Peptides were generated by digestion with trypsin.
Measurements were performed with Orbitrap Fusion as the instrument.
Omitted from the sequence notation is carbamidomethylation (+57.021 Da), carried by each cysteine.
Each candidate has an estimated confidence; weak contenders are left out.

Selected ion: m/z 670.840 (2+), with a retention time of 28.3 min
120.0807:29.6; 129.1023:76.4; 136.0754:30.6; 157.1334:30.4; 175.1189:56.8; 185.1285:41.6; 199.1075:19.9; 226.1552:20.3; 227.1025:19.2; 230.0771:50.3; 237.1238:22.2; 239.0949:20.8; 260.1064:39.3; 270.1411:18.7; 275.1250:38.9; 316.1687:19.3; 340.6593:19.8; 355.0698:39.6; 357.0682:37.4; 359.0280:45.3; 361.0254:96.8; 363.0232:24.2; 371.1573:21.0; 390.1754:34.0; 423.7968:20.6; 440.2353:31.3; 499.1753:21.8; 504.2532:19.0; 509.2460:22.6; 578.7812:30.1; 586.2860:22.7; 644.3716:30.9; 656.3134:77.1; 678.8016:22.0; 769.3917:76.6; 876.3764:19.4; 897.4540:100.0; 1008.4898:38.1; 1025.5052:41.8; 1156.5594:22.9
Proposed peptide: ALMQQISEQHR - 99%
Chemical formula: C55H93N19O18S | Monoisotopic mass: 1339.6667 Da | Share of listed intensity explained: 43% | Backbone bonds with an ion: 7 of 10
Identified fragments: 157.1334 a2; 175.1189 y1; 185.1285 b2; 260.1064 int. MQ; 316.1687 b3; 440.2353 y3; 504.2532 y8-H2O 2+; 578.7812 y9 2+; 656.3134 y5; 769.3917 y6; 897.4540 y7; 1008.4898 y8-NH3; 1025.5052 y8; 1156.5594 y9